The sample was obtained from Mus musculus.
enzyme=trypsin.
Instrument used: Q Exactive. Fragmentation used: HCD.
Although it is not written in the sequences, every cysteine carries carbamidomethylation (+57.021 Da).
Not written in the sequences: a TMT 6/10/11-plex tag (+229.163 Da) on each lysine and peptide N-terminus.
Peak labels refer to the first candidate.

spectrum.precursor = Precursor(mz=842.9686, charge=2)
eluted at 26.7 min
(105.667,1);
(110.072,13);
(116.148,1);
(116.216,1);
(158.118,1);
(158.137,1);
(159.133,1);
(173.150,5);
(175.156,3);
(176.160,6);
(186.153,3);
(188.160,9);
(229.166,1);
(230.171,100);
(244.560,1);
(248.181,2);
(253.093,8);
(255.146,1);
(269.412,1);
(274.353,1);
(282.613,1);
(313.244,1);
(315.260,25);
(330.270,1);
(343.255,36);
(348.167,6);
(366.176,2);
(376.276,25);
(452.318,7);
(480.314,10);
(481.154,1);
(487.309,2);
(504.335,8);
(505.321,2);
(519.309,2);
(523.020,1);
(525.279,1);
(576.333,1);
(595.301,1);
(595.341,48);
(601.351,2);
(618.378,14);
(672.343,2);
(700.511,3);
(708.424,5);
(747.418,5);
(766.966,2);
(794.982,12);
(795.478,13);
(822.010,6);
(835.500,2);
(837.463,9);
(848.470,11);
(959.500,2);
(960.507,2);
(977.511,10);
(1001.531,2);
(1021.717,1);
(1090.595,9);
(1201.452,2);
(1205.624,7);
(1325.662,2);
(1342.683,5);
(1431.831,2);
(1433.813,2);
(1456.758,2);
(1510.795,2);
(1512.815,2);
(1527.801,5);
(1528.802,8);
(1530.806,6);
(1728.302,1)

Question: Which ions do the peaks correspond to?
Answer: y1 at 376.276, y2 at 504.335, y3 at 618.378, y4 at 747.418, y5 at 848.470, y6 at 977.511, y7 at 1090.595, y8 at 1205.624, y9 at 1342.683, b1 at 343.255, b2 at 480.314, b3 at 595.341, b4 at 708.424, b5 at 837.463, y2-NH3 at 487.309, y3-NH3 at 601.351, y6-H2O at 959.500, y9-NH3 at 1325.662, b7-H2O++ at 525.279, a1 at 315.260, a2 at 452.318, internal HD at 253.093, internal HDI at 366.176, imm(H) at 110.072, intact tag at 230.171, y6-H2O M+1 at 960.507

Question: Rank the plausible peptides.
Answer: LHDIETENQK (high)

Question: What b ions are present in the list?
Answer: b1, b2, b3, b4 and b5.

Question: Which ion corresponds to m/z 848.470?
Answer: At m/z 848.470: y5, corresponding to the last 5 residues (TENQK), charge 1+.